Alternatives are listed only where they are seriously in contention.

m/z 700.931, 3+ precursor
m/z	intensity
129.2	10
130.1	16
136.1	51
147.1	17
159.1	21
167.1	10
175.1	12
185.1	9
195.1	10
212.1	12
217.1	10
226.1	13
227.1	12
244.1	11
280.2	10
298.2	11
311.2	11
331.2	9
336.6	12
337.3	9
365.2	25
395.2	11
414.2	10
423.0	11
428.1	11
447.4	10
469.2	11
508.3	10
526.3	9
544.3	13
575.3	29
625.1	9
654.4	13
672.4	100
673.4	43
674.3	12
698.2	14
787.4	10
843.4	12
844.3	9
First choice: WDS[Phospho]DNDEENEDPPISMK (very strong, 99%)
Chemical formula: C83H122N21O39PS
Calculated monoisotopic mass: 2099.7667 Da
Matched intensity: 48%
Bonds covered: 7 of 16
Order not fixed by the main ion series: W1-S3, D4-N5, D6-E10, P13-I14, S15-M16
Fragment assignments: 672.4 y6; 673.4 y6 M+1; 575.3 y5; 365.2 y3; 159.1 immonium W; 147.1 y1; 130.1 y1-NH3; 698.2 b5; 544.3 b9-H3PO4 2+; 654.4 y6-H2O; 469.2 b3; 787.4 y7

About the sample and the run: The sample under study is from Mus musculus. Source instrument: Orbitrap Fusion Lumos. Fragments were measured at unit resolution, so match them within 0.5 m/z.